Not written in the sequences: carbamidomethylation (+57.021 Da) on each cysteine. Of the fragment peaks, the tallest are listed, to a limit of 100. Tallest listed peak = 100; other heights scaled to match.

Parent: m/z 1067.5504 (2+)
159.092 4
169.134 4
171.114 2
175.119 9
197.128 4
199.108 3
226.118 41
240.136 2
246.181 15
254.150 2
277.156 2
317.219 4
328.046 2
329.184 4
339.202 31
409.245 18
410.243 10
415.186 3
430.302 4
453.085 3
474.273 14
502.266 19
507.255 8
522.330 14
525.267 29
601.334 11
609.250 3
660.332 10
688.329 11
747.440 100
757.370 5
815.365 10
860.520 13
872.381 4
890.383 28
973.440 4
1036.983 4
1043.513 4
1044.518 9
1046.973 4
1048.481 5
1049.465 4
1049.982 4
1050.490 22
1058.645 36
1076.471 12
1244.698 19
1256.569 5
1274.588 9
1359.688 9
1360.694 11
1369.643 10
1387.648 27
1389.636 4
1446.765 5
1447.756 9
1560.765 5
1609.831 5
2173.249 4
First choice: [Gln->pyro-Glu]-QGIKDYSDWPTIPQLYVK (confidence 99%)
PTMs: cyclisation to pyroglutamate on the N-terminus; Chemical formula: C101H148N22O29; Calculated monoisotopic mass: 2133.0783 Da; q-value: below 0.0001; Taxon: Ruegeria pomeroyi
Peak assignments: 246.181 (y2+) | 409.245 (y3+) | 522.330 (y4+) | 747.440 (y6+) | 860.520 (y7+) | 1244.698 (y10+) | 1446.765 (y12+) | 1609.831 (y13+) | 410.243 (b4+) | 525.267 (b5+) | 688.329 (b6+) | 890.383 (b8+) | 1076.471 (b9+) | 1387.648 (b12+) | 507.255 (b5-H2O+) | 872.381 (b8-H2O+) | 1256.569 (b11-H2O+) | 1369.643 (b12-H2O+) | 254.150 (a3+) | 660.332 (a6+) | 1048.481 (a9+) | 171.114 (GI internal) | 199.108 (PT internal) | 226.118 (PQ internal) | 277.156 (LY internal) | 339.202 (IPQ internal) | 502.266 (PQLY internal) | 601.334 (PQLYV internal) | 159.092 (imm. W)

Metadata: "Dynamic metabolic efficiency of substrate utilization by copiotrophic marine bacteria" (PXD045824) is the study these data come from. The study covers Alteromonas macleodii and Ruegeria pomeroyi DSS-3. Experimental condition: strain: DSS-3; material: cells; medium: acetate. Protease for the digest: trypsin. Spectrometer: Orbitrap Fusion.